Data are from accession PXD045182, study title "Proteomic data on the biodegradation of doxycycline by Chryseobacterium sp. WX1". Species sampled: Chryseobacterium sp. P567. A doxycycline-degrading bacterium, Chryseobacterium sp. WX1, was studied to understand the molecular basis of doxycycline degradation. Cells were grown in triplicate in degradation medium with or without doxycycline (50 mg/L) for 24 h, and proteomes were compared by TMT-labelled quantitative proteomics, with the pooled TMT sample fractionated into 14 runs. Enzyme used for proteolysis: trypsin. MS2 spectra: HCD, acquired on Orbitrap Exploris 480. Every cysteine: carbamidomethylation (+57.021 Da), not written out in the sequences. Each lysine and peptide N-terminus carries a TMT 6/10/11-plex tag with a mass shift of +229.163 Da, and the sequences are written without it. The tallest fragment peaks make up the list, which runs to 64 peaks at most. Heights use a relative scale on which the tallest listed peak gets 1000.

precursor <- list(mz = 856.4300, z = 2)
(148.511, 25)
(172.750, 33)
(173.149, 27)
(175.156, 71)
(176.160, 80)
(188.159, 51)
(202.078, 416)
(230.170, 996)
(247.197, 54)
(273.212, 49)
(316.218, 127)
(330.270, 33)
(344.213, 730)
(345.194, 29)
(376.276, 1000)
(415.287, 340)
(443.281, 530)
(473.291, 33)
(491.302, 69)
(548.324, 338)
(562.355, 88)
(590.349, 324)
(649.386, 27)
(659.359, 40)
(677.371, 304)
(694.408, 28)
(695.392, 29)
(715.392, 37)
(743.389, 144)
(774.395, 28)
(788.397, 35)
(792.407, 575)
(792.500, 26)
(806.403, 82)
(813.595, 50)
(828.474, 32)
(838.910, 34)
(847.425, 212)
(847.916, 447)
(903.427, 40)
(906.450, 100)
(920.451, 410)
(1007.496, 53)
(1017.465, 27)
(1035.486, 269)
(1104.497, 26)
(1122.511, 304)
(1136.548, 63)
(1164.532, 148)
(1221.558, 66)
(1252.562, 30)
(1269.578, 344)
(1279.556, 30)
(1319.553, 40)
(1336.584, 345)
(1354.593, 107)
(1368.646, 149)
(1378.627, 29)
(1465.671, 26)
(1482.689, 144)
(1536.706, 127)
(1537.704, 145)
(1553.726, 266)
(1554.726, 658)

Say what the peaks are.
| m/z | ion |
|---|---|
| 230.170 | whole tag |
| 316.218 | a1 |
| 344.213 | b1 |
| 376.276 | y1 |
| 415.287 | a2 |
| 443.281 | b2 |
| 473.291 | y2-H2O |
| 491.302 | y2 |
| 548.324 | y3 |
| 562.355 | a3 |
| 590.349 | b3 |
| 659.359 | y4-H2O |
| 774.395 | b5-H2O |
| 788.397 | y5-H2O |
| 792.407 | b5 |
| 806.403 | y5 |
| 847.425 | prec-H2O²⁺ |
| 847.916 | prec-NH3²⁺ |
| 903.427 | y6-NH3 |
| 906.450 | b6 |
| 920.451 | y6 |
| 1007.496 | a7 |
| 1035.486 | b7 |
| 1104.497 | y8-H2O |
| 1122.511 | y8 |
| 1136.548 | a8 |
| 1164.532 | b8 |
| 1221.558 | b9 |
| 1252.562 | y9-NH3 |
| 1269.578 | y9 |
| 1319.553 | b10-NH3 |
| 1336.584 | b10 |
| 1368.646 | y10 |

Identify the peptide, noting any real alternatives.
NVFSDNEEGDK, probability 0.99

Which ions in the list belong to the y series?
y1, y2, y3, y5, y6, y8, y9 and y10.